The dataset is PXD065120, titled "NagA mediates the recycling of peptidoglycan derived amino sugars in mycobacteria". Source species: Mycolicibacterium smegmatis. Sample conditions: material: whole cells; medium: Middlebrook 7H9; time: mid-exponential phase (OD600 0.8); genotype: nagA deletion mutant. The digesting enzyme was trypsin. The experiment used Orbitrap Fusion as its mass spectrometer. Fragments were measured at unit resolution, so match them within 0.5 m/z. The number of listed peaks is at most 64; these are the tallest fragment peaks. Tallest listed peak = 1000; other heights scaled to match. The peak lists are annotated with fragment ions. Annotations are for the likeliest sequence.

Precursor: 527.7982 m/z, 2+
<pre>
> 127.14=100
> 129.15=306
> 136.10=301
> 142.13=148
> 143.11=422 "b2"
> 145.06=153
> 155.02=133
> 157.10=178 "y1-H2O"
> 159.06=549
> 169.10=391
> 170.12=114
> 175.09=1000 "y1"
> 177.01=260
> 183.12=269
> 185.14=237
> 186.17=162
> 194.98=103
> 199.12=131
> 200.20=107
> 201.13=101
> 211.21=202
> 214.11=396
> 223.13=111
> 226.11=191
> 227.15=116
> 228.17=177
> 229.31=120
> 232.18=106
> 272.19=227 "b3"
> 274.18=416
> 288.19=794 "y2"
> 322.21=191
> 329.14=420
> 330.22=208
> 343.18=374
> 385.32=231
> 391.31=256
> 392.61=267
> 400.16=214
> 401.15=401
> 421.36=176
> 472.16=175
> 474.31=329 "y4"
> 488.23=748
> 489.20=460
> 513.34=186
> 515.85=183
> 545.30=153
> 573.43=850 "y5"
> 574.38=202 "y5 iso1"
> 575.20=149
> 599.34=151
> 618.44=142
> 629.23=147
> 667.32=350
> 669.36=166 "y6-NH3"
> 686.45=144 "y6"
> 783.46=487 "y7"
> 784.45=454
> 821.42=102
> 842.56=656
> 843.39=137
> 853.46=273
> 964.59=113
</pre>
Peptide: AAEPIVADLR, 0.99
Mods: none; Theoretical neutral mass: 1053.5819 Da; Bond coverage: 7 of 9; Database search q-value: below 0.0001; Organism: Mycolicibacterium smegmatis; Residues whose order the peaks leave open: A7-D8